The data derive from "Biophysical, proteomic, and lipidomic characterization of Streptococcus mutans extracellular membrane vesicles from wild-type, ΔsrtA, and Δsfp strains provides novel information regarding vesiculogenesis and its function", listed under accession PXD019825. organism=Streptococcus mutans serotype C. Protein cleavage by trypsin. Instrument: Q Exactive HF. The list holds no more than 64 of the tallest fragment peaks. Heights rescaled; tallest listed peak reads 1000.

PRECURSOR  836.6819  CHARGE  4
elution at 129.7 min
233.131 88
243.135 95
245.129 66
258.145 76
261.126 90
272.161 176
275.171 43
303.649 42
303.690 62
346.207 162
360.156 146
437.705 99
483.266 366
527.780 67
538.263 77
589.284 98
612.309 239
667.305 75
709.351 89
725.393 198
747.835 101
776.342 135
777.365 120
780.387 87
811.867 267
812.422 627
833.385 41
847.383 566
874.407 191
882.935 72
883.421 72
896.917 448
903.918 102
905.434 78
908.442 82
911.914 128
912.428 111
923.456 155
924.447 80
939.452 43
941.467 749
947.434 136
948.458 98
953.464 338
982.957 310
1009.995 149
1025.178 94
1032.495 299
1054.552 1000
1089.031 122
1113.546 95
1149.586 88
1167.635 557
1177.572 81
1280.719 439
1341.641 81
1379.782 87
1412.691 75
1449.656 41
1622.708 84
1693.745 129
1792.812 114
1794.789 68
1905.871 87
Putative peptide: SAIPFDKDRN(+0.98)GFVMGEGAAVLILESLEHAQK
Match confidence: 0.80
Alternative assignments: none
Fragment annotation:
y2 +QK 275.17
y3 +A 346.21
y4 +H 483.27
y5 +E 612.31
y6 +L 725.39
y7 +S 812.42
y8 +E 941.47
y9 +L 1054.55
y9++ 527.78
y10 +I 1167.64
y11 +L 1280.72
y12 +V 1379.78
b3 +SAI 272.16
b16++ 883.42
b16+++ 589.28
b17++ +G 911.91
b18++ +A 947.43
b19++ +A 982.96
b20++ +V 1032.50
b21++ +L 1089.03
y2-NH3 258.15
y8-H2O 923.46
y8-NH3 924.45
b16-H2O++ 874.41
int. LE 243.14
int. PF 245.13
int. PFD 360.16